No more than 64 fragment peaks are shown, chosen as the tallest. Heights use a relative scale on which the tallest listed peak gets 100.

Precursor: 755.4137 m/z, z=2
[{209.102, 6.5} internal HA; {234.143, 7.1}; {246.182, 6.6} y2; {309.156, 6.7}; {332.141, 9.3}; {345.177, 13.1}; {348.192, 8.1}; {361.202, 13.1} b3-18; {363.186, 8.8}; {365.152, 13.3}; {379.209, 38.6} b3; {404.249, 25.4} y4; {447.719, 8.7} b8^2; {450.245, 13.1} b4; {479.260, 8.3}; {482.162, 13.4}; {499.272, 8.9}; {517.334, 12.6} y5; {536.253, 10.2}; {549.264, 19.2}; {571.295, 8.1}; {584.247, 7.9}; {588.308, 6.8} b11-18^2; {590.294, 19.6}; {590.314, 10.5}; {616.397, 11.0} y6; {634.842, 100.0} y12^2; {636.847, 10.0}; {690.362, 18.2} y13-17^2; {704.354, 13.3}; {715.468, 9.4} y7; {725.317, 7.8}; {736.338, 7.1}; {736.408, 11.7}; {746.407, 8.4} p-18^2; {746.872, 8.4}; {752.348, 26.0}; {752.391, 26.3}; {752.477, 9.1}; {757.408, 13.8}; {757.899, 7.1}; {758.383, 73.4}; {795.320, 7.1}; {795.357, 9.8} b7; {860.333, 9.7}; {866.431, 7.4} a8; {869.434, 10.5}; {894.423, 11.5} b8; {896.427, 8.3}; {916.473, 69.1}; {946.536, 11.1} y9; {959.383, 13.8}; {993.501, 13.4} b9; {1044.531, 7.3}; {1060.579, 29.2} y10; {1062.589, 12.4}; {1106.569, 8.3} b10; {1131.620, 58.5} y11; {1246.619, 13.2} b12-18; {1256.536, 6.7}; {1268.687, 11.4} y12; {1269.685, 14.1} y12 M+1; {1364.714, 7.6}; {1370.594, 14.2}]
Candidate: LQHANC[+57.0215]AVVLSAVK
Probability: 99%
Mods: carbamidomethylation on C6
Formula: C65H112N20O19S
Precursor error: -0.3 ppm
Observed mass: 1508.813 Da
Stretches of unproven order: L1-Q2, C6-A7, S11-A12, V13-K14
Likely co-fragmented peptide: HNDDSQYVWESK (2+, m/z 754.33): 234.14 [y2], 363.19 [y3], 482.16 [b4], 549.26 [y4], 959.38 [b8], 1256.54 [y10]

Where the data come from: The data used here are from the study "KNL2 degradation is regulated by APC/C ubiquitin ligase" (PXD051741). Derived from Arabidopsis thaliana. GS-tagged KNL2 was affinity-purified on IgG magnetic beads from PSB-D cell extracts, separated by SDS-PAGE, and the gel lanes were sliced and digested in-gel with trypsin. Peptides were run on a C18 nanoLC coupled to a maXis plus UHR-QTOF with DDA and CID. The sample: extract: IgG bead affinity purification, in-gel tryptic digest. The enzyme used for digestion was trypsin. Measurements were performed with maXis as the instrument.